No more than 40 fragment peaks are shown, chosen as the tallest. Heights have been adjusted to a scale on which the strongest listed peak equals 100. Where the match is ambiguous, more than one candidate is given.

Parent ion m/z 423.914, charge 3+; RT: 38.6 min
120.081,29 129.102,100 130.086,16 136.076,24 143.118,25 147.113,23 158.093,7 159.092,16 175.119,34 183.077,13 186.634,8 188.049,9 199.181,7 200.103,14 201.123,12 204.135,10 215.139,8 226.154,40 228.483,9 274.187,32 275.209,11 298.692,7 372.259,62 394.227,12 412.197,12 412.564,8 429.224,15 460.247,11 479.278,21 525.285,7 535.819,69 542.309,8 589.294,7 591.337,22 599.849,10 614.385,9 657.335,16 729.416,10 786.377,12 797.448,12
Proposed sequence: AQLLRVEGEVR
Posterior probability: 99%
Close rivals: n/a
Monoisotopic mass: 1268.7201 Da; Explained intensity: 31%; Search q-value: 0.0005; Taxon: Homo sapiens
Fragment matches: {"y1-NH3": 158.093, "y1": 175.119, "b2-NH3": 183.077, "b2": 200.103, "y2": 274.187, "y4": 460.247, "y8 2+": 479.278, "y9 2+": 535.819, "y5": 589.294, "y10-NH3 2+": 591.337, "y10 2+": 599.849}

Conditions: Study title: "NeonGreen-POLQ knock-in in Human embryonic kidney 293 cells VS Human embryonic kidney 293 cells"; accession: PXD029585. The sample was taken from Homo sapiens. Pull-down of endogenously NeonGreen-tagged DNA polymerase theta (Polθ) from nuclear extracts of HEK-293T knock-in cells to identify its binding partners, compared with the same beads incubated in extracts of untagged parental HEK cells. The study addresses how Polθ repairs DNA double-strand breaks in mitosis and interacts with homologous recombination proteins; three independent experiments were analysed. Proteins were digested with trypsin. Measured on Orbitrap Exploris 480 (HCD).